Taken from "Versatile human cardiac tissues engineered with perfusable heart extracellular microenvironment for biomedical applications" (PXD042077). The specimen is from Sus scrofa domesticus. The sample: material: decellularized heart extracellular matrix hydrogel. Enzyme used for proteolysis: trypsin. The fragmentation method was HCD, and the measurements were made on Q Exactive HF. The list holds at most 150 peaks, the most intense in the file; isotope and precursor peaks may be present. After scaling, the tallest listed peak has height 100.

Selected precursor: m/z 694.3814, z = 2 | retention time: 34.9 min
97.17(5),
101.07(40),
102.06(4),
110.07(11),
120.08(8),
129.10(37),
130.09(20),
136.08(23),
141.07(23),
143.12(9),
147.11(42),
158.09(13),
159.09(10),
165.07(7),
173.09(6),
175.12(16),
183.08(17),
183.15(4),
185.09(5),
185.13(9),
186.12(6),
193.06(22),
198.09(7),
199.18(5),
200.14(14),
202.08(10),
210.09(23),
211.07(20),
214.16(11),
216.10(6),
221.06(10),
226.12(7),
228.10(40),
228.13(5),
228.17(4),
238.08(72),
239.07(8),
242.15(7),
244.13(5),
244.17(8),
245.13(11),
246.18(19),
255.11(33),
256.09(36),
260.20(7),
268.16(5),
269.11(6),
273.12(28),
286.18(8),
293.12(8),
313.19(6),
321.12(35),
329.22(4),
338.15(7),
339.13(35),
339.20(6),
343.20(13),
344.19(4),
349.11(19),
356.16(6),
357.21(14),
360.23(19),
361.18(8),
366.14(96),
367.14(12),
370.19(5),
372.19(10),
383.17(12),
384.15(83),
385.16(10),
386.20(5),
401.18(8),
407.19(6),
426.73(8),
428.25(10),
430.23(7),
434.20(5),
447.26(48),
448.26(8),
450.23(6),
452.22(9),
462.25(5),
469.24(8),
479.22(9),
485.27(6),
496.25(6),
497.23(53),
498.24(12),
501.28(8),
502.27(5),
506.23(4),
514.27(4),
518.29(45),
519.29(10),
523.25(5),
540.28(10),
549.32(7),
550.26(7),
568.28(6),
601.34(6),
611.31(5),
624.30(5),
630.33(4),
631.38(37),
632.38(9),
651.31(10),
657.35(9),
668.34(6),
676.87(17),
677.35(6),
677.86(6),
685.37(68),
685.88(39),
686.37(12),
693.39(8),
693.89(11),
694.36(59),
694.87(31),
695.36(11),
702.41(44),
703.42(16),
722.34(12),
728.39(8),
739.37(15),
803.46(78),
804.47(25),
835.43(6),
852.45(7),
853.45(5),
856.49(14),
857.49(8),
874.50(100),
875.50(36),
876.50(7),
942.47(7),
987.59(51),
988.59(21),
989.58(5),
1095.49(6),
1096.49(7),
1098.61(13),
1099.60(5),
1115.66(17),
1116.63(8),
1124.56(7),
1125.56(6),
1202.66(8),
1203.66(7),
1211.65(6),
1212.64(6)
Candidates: {"[Carbamidomethyl]-QSQLATALASNVK": 0.25}
Neutral mass: 1386.748 Da
Assignments:
  874.50 y9
  384.15 b3-NH3
  803.46 y8
  685.37 p-H2O²⁺
  497.23 b4-NH3
  987.59 y10
  447.26 y4
  518.29 y5
  702.41 y7
  147.11 y1
  101.07 Q immonium
  685.88 p-H2O²⁺ iso1
  129.10 y1-H2O
  631.38 y6
  256.09 b2-NH3
  875.50 y9 iso1
  255.11 b2-H2O
  273.12 b2
  804.47 y8 iso1
  988.59 y10 iso1
  130.09 y1-NH3
  360.23 y3
  246.18 y2
  1115.66 y11
  703.42 y7 iso1
  739.37 b7-H2O
  856.49 y9-H2O
  357.21 internal-LATA
  158.09 a1
  1098.61 y11-NH3
  343.20 y3-NH3
  498.24 b4-NH3 iso1
  383.17 b3-H2O
  245.13 a2
  214.16 internal-QL-CO
  202.08 internal-SN
  519.29 y5 iso1
  372.19 internal-ASNV
  385.16 b3-NH3 iso1
  185.13 internal-LA
  632.38 y6 iso1
  857.49 y9-H2O iso1
  401.18 b3
  1202.66 y12
  286.18 internal-LAT
  448.26 y4 iso1
  242.15 internal-QL
  226.12 internal-ATA-H2O
  876.50 y9 iso2
  549.32 y11-H2O²⁺
  430.23 y4-NH3
  1203.66 y12 iso1
  198.09 internal-SQ-H2O
  1124.56 b11-H2O
  852.45 b8-H2O
  668.34 b6-H2O
  568.28 b5-NH3
  496.25 b4-H2O
  313.19 internal-QLA
  216.10 internal-SQ
  173.09 internal-AT
  1125.56 b11-H2O iso1
  386.20 internal-LASN
  244.13 internal-ATA
  853.45 b8-H2O iso1
  268.16 internal-LAT-H2O
  514.27 b4
  228.17 y2-H2O